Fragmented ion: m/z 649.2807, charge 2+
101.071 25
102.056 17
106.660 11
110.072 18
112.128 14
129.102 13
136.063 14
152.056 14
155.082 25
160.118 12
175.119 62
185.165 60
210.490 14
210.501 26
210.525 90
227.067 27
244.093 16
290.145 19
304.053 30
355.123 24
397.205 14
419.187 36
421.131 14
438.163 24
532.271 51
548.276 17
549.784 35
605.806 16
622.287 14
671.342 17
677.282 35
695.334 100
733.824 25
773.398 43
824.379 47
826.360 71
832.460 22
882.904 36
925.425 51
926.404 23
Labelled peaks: [(101.071, "Q immonium"), (102.056, "a1"), (175.119, "y1"), (227.067, "b2-H2O"), (290.145, "y2"), (355.123, "b3-H2O"), (419.187, "y3"), (532.271, "y4"), (695.334, "y5"), (824.379, "y6"), (925.425, "y7")]
Assignment: EDQTEYLEDR
Conf.: very high
Mods: none
Formula: C53H80N14O24
Monoisotopic mass: 1296.5470 Da
Precursor error: -0.1 ppm
Cleavages seen: 7 of 9
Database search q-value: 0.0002
Neutral mass: 1296.547 Da
Order not shown by the fragments: E1-Q3

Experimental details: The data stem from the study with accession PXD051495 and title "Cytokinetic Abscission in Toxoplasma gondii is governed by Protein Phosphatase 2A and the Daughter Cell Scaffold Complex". Taxon: Toxoplasma gondii. Proteins were proteolysed with trypsin. Mass spectrometer: Q Exactive HF.